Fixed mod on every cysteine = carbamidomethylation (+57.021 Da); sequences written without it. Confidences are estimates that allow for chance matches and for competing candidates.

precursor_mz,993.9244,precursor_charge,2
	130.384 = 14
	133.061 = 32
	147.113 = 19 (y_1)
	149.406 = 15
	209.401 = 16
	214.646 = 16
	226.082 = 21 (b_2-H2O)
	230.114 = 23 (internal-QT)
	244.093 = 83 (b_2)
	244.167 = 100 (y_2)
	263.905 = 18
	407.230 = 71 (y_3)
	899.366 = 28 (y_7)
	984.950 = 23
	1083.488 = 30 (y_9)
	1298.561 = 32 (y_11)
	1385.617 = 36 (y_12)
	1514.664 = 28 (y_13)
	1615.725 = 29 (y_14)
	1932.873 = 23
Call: DQQTESTNALDDMMYPK
Reliability: 99%
Molecular formula: C81H127N21O33S2
Calculated monoisotopic mass: 1985.8347 Da
Share of listed intensity explained: 76%
Backbone bonds with an ion: 10 of 16
Precursor neutral mass: 1985.834 Da
Residues the ladder does not order: D1-Q2, T7-N8, A9-L10, D11-M14

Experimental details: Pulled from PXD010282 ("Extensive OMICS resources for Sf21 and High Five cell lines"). The study covers Spodoptera frugiperda and Trichoplusia ni. Recorded for this sample: strain: High Five; material: cells; extract: tryptic peptides, high pH reversed-phase prefractionated; method: MaxQuant Andromeda peak list, HCD FTMS. The enzyme used for digestion was trypsin. These are deconvoluted peaks, so an ion of higher charge, the precursor included, can appear at its 1+ m/z.